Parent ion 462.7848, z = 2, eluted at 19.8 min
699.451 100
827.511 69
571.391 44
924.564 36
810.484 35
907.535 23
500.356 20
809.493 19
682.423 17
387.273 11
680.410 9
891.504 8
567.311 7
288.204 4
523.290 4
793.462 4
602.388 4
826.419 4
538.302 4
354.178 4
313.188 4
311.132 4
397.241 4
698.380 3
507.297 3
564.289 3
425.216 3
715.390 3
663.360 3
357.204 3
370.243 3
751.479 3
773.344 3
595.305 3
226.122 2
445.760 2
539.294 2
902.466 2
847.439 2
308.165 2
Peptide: PQQALVIR
Confidence: 99%
Mods: none
Calculated mass: 923.5553 Da
Mass error: -0.2 ppm
Explained intensity: 73%
Backbone bonds with an ion: 6 of 7
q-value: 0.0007
Neutral mass: 923.555 Da
Termini: one end was not made by the enzyme
Residues the ladder does not order: I7-R8
Fragment ions: 699.45 [y6]; 827.51 [y7]; 571.39 [y5]; 924.56 [prec]; 810.48 [y7-NH3]; 500.36 [y4]; 682.42 [y6-NH3]; 387.27 [y3]; 288.20 [y2]; 538.30 [b5]; 354.18 [b3]; 313.19 [internal-QAL]; 425.22 [b4]; 370.24 [y3-NH3]; 226.12 [b2]

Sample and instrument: Source species: Mus musculus. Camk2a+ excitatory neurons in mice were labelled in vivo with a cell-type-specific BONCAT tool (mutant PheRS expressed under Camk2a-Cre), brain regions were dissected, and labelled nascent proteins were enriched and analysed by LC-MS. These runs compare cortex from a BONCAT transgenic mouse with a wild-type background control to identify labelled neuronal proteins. Conditions of this sample: extract: BONCAT-labelled protein enrichment (DBCO beads). Proteolytic enzyme: trypsin. Measured on timsTOF Pro.